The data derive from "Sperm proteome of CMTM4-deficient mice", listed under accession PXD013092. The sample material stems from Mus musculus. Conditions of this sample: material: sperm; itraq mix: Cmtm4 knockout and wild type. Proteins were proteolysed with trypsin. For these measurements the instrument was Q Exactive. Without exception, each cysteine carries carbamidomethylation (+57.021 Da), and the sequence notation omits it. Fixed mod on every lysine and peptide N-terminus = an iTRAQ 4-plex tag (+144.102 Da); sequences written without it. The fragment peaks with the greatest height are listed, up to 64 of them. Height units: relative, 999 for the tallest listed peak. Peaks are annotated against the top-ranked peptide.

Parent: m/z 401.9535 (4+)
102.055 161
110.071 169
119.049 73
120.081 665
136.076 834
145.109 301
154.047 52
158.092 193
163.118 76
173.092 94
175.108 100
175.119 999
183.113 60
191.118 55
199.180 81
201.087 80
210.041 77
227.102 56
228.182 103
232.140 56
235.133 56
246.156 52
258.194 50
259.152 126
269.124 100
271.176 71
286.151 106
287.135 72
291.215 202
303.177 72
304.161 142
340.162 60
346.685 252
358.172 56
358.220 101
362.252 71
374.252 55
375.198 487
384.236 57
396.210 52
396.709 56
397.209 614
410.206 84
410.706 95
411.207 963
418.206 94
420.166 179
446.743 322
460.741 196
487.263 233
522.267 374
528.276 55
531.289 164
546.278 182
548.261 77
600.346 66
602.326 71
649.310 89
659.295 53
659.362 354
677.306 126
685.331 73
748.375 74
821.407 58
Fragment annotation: 102.055 -> imm(E); 120.081 -> imm(F); 136.076 -> imm(Y); 145.109 -> cleaved tag; 158.092 -> y1-17; 173.092 -> int. AE-28; 175.119 -> y1; 201.087 -> int. AE; 286.151 -> y2-18; 287.135 -> y2-17; 304.161 -> y2; 346.685 -> b3^2+; 358.172 -> y3-17; 375.198 -> y3; 410.206 -> int. VYF; 411.207 -> b4^2+; 420.166 -> b2; 460.741 -> b5^2+; 522.267 -> y4; 685.331 -> y5; 821.407 -> b4
Sequence: CDKEVYFAER
Confidence: 99%
Other candidates: none
PTMs: only the fixed ones | Chemical formula: C65[13C]6H109N17[15N]2O21S | Theoretical neutral mass: 1603.7908 Da | Error: -3.7 ppm | Share of listed intensity explained: 57% | Backbone bonds with an ion: 8 of 9 | Source protein: Cysteine-rich protein 1 (Crip1, P63254) | Location: 7-16 | Precursor neutral mass: 1603.785 Da | Order taken from the database: C1-D2